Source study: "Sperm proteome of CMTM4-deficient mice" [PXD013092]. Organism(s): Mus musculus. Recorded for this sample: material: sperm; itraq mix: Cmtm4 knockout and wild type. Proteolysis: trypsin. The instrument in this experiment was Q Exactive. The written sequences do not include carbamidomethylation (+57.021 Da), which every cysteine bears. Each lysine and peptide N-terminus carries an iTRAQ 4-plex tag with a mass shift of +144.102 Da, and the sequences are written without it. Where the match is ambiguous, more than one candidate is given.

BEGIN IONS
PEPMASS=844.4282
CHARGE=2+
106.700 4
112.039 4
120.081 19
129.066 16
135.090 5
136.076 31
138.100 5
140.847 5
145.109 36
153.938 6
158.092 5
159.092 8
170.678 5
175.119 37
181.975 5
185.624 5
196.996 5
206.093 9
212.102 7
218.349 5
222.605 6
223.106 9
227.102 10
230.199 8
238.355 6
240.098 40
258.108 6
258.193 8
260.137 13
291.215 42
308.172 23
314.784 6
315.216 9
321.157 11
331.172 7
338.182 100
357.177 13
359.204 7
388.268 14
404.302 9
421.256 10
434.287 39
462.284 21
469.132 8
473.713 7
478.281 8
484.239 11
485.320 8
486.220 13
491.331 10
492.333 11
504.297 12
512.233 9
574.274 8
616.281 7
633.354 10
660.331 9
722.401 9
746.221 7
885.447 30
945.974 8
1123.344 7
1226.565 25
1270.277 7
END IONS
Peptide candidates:
- LGFPEDGLVYDYR | almost certain
Modifications: only the fixed ones; Monoisotopic mass: 1686.8375 Da; Precursor error: +2.6 ppm; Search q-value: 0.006; Protein: Dynein axonemal heavy chain 1 (Dnah1, E9Q8T7); Protein's organism: Mus musculus; Observed mass: 1686.842 Da; Residues whose order the peaks leave open: P4-D6, G7-D11
Fragment ions: 120.081 (immonium F), 136.076 (immonium Y), 145.109 (tag ion), 158.092 (y1-NH3+), 175.119 (y1+), 227.102 (internal PE), 230.199 (a1+), 258.193 (b1+), 315.216 (b2+), 321.157 (y2-NH3+), 338.182 (y2+), 434.287 (a3+), 462.284 (b3+), 512.233 (internal PEDGL), 885.447 (y7+), 1226.565 (y10+)